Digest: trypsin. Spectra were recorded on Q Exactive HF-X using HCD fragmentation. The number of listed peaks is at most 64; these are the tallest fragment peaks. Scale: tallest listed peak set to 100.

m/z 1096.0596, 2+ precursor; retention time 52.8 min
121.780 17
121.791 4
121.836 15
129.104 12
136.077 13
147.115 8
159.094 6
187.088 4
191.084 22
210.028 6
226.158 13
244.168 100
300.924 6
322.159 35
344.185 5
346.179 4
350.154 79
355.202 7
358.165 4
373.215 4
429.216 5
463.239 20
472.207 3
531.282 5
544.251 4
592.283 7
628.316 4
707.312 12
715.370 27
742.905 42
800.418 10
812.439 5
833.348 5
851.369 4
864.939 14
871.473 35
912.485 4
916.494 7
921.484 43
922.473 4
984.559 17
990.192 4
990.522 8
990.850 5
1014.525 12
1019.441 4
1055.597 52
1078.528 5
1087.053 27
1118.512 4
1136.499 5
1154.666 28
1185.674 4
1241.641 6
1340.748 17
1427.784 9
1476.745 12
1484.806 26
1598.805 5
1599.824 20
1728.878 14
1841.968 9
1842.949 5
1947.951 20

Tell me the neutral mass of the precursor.
With 1.00728 as the proton mass, (m/z − 1.00728) × 2 = 2190.105 Da.

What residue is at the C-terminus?
The residue is lysine (K).

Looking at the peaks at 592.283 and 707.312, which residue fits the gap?
Observed 115.029, residue mass 115.027, matched to aspartate (D).

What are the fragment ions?
147.115 y1
244.168 y2
373.215 y3
531.282 y5
715.370 y7
871.473 y8
984.559 y9
1055.597 y10
1154.666 y11
1340.748 y12
1427.784 y13
1484.806 y14
742.905 y14^2
1599.824 y15
800.418 y15^2
1728.878 y16
864.939 y16^2
1841.968 y17
921.484 y17^2
1014.525 y18^2
350.154 b2
463.239 b3
592.283 b4
707.312 b5
851.369 b7
1476.745 b12
1947.951 b17
129.104 y1-H2O
226.158 y2-H2O
355.202 y3-H2O
912.485 y17-H2O^2
1019.441 b8-H2O
1118.512 b9-H2O
322.159 a2
1087.053 precursor-H2O^2
358.165 int(LED)
429.216 int(WLE)
472.207 int(PSGTE)
136.077 imm. Y
159.094 imm. W

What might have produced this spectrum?
YWLEDGSWVAIRPSGTEPK
Probability correct: 99%

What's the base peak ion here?
m/z 244.168 represents y2, namely the last 2 residues (PK), charge 1+.

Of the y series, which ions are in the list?
y1, y2, y3, y5, y7, y8, y9, y10, y11, y12, y13, y14, y15, y16, y17 and y18.

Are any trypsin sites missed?
No.

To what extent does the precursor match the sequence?
Against the calculated m/z of 1096.0446, the error is +13.7 ppm.